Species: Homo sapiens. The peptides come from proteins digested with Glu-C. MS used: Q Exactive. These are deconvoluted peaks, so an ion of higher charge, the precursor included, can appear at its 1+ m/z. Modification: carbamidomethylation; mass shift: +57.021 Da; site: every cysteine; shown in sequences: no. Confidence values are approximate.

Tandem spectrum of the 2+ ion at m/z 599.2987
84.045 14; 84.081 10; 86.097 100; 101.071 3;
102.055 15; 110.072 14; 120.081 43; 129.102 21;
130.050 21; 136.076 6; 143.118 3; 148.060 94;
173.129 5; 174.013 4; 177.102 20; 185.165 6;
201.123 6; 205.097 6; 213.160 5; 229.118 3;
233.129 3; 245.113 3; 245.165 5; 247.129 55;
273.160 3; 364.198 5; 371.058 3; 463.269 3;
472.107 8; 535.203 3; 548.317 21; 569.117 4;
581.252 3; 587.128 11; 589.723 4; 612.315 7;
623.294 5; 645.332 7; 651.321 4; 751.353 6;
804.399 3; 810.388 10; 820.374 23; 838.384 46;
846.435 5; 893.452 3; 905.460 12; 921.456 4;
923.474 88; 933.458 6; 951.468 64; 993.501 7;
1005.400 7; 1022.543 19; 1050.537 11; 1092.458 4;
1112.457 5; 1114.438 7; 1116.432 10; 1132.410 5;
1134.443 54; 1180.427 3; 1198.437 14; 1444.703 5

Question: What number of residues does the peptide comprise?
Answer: Residues: 11.

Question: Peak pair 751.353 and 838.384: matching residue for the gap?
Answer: That is a gap of 87.031, so it matches serine (S) (residue mass 87.032).

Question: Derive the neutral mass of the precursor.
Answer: The value is 1196.583 Da, the product of (m/z − 1.00728) and 2.

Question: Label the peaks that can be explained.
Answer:
* 148.060 = y1
* 247.129 = y2
* 846.435 = y8
* 993.501 = y9
* 205.097 = b2
* 623.294 = b5
* 751.353 = b7
* 838.384 = b8
* 951.468 = b9
* 1050.537 = b10
* 130.050 = y1-H2O
* 229.118 = y2-H2O
* 820.374 = b8-H2O
* 933.458 = b9-H2O
* 177.102 = a2
* 810.388 = a8
* 923.474 = a9
* 1022.543 = a10
* 173.129 = int. SI-CO
* 185.165 = int. IV-CO
* 201.123 = int. SI
* 213.160 = int. IV
* 84.045 = immonium E-H2O
* 86.097 = immonium L/I
* 102.055 = immonium E
* 120.081 = immonium F

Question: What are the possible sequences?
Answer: GFFDRGASIVE (0.98)

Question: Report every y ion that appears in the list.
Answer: y1, y2, y8 and y9.

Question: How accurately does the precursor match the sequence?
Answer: The error is +0.2 ppm relative to the theoretical m/z of 599.2986.

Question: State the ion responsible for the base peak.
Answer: Assignment for m/z 86.097: immonium L/I, i.e. the immonium ion of leucine or isoleucine.